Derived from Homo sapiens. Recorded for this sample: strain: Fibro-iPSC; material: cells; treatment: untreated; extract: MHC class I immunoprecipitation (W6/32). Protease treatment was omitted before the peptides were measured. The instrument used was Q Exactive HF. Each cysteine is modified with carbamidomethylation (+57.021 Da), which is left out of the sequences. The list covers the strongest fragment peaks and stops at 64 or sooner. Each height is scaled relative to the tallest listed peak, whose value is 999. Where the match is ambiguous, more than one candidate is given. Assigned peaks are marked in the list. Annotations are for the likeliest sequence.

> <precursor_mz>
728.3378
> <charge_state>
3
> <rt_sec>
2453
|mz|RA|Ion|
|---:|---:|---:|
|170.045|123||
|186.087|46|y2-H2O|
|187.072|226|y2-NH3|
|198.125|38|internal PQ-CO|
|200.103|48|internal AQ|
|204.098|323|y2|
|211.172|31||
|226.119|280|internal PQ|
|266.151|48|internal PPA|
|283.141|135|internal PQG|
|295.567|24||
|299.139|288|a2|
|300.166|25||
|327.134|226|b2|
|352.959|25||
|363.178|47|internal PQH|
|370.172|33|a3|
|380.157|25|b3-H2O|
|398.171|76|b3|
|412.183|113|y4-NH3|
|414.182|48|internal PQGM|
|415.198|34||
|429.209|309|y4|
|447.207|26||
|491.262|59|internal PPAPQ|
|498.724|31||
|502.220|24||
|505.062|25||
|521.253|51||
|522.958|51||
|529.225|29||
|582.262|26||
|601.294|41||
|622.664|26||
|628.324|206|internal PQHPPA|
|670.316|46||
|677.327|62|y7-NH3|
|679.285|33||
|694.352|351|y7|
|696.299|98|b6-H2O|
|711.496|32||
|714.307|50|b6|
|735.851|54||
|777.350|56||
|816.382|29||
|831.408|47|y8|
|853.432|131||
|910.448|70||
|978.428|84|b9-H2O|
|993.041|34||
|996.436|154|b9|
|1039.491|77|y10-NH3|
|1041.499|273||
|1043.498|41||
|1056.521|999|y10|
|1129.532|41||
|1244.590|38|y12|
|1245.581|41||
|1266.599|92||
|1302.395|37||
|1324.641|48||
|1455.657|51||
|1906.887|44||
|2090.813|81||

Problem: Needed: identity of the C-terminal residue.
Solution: Q, that is, glutamine.

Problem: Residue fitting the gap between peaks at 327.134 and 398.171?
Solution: A gap of 71.037 fits alanine (A), residue mass 71.037.

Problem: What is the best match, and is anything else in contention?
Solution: YYAQTSPQGMPQHPPAPQGQ [99%]

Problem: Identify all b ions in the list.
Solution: b2, b3, b6 and b9.

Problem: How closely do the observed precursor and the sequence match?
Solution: m/z calculated: 728.3373. Resulting error: +0.6 ppm.

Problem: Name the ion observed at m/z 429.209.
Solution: m/z 429.209 is due to y4, that is, the last 4 residues (PQGQ), charge 1+.

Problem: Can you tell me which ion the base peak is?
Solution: The signal at m/z 1056.521 corresponds to y10, namely the last 10 residues (PQHPPAPQGQ), charge 1+.